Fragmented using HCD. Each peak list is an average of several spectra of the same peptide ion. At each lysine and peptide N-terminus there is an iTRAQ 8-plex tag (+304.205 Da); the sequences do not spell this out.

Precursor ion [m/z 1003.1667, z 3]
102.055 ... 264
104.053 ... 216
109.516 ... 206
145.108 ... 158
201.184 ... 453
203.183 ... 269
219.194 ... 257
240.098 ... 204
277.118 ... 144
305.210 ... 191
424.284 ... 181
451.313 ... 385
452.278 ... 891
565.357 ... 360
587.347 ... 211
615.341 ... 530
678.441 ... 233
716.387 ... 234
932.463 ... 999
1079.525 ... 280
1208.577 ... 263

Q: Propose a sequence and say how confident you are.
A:
  FYTTDFEEMEQLFNTEINK: confident

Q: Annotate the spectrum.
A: [(451.313, "y1"), (565.357, "y2"), (678.441, "y3"), (452.278, "b1"), (615.341, "b2"), (716.387, "b3"), (932.463, "b5"), (1079.525, "b6"), (1208.577, "b7"), (424.284, "a1"), (587.347, "a2"), (277.118, "internal FE"), (102.055, "imm. E"), (104.053, "imm. M"), (305.210, "cleaved tag")]

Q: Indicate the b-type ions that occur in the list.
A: b1, b2, b3, b5, b6 and b7.

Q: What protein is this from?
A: Magnesium-protoporphyrin IX monomethyl ester [oxidative] cyclase, chloroplastic (CRD1, Q9M591), residues 70 to 88.

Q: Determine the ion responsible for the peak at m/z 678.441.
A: At m/z 678.441: y3, corresponding to the last 3 residues (INK), charge 1+.